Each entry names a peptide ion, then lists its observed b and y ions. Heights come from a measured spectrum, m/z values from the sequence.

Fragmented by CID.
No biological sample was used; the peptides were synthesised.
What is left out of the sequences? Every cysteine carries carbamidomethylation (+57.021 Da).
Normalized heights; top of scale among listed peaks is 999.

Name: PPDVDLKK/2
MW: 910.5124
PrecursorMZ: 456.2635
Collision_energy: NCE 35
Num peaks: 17
147.113 137 y1
195.113 18 b2
275.208 25 y2
301.697 2 y5++
310.140 49 b3
359.211 23 y6++
383.211 12 b7++
388.292 594 y3
407.737 471 y7++
409.208 49 b4
503.319 17 y4
524.235 926 b5
602.387 60 y5
637.319 202 b6
717.414 90 y6
765.414 999 b7
814.467 389 y7

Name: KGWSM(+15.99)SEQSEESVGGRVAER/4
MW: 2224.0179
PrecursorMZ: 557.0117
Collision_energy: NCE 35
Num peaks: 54
175.119 46 y1
186.124 5 b2
188.103 2 y3++
230.121 10 b4++
248.809 9 y7+++
303.639 25 b5++
304.162 26 y2
310.842 14 y9+++
344.198 63 y6++
347.155 48 b6++
372.709 238 y7++
375.199 51 y3
411.676 218 b7++
422.243 123 y8++
425.881 126 y12+++
459.235 57 b4
465.759 430 y9++
468.567 260 y13+++
474.267 64 y4
475.705 415 b8++
519.221 305 b9++
530.281 619 y10++
540.592 423 y15+++
583.743 141 b10++
584.593 186 b16+++
589.604 77 y16+++
594.802 367 y11++
606.270 134 b5
618.615 61 y17+++
630.368 106 y5
638.318 999 y12++
641.295 69 b18+++
648.264 147 b11++
684.309 155 b19+++
687.390 62 y6
691.780 102 b12++
693.302 455 b6
702.347 772 y13++
741.314 130 b13++
744.411 35 y7
769.825 120 b14++
798.336 30 b15++
810.385 33 y15++
822.345 169 b7
843.480 20 y8
876.386 8 b16++
927.418 13 y17++
930.512 9 y9
950.404 74 b8
961.439 5 b18++
1020.458 3 y18++
1037.436 14 b9
1166.478 5 b10
1188.597 1 y11

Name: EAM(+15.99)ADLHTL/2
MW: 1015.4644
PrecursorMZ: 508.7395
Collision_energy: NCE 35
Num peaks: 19
201.087 21 b2
233.150 105 y2
242.150 2 y4++
335.182 3 y6++
348.122 49 b3
370.208 610 y3
408.700 564 y7++
419.159 21 b4
443.192 153 b8++
444.218 57 y8++
483.293 557 y4
534.186 37 b5
598.320 999 y5
647.271 25 b6
669.357 736 y6
784.329 25 b7
816.392 87 y7
885.377 16 b8
887.429 1 y8

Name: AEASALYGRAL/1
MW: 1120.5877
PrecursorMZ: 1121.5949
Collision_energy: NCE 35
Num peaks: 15
359.156 7 b4
359.240 7 y3
416.262 12 y4
430.193 8 b5
543.277 32 b6
579.325 29 y5
692.409 27 y6
706.341 28 b7
763.362 50 b8
763.446 50 y7
850.478 28 y8
919.463 310 b9
921.515 999 y9
990.500 113 b10
1050.558 6 y10

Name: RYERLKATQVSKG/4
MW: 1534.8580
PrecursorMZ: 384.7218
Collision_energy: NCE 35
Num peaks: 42
146.087 5 y3++
202.443 3 b4+++
204.134 286 y2
225.111 5 b3++
240.138 16 b5+++
259.650 69 y5++
273.496 46 y8+++
282.836 27 b6+++
291.166 999 y3
303.161 355 b4++
306.515 170 b7+++
310.174 318 y6++
311.191 84 y9+++
320.172 426 b2
340.198 394 b8+++
345.693 535 y7++
359.703 424 b5++
363.224 697 y10+++
390.235 863 y4
409.740 226 y8++
415.907 250 b10+++
423.751 805 b6++
444.918 646 b11+++
449.214 311 b3
459.269 535 b7++
460.593 75 y12+++
466.282 142 y9++
487.616 371 b12+++
509.793 340 b8++
518.293 408 y5
544.333 106 y10++
573.823 723 b9++
605.315 18 b4
608.854 354 y11++
619.341 33 y6
623.357 257 b10++
666.873 198 b11++
690.378 47 y7
690.386 47 y12++
718.399 4 b5
818.473 2 y8
1018.579 2 b8

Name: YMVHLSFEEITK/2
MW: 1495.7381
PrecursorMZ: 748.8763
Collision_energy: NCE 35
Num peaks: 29
248.160 45 y2
295.111 117 b2
361.245 113 y3
366.181 4 b6++
394.180 22 b3
427.219 2 y7++
490.287 129 y4
504.236 16 b8++
531.238 215 b4
552.290 630 y9++
568.758 25 b9++
601.824 532 y10++
619.330 104 y5
625.300 17 b10++
644.323 458 b5
667.345 80 y11++
675.824 33 b11++
731.354 199 b6
766.398 132 y6
853.430 999 y7
878.423 41 b7
966.514 742 y8
1007.466 100 b8
1103.573 510 y9
1136.508 152 b9
1202.642 181 y10
1249.592 173 b10
1333.682 17 y11
1350.640 59 b11

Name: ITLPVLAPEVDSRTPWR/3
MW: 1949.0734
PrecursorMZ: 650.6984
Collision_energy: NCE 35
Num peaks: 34
215.139 176 b2
229.629 9 y3++
280.153 11 y4++
328.223 82 b3
358.204 17 y5++
361.198 6 y2
401.720 409 y6++
425.276 32 b4
458.251 74 y3
459.233 24 y7++
508.767 61 y8++
524.344 93 b5
559.299 46 y4
573.289 62 y9++
621.815 415 y10++
637.428 243 b6
657.333 571 y11++
696.398 23 b13++
708.465 73 b7
713.875 999 y12++
746.922 35 b14++
795.448 12 b15++
802.432 114 y6
805.518 27 b8
888.488 21 b16++
917.459 61 y7
919.002 880 y16++
934.561 63 b9
1016.527 19 y8
1033.629 8 b10
1145.570 2 y9
1148.656 21 b11
1242.623 1 y10
1426.744 1 y12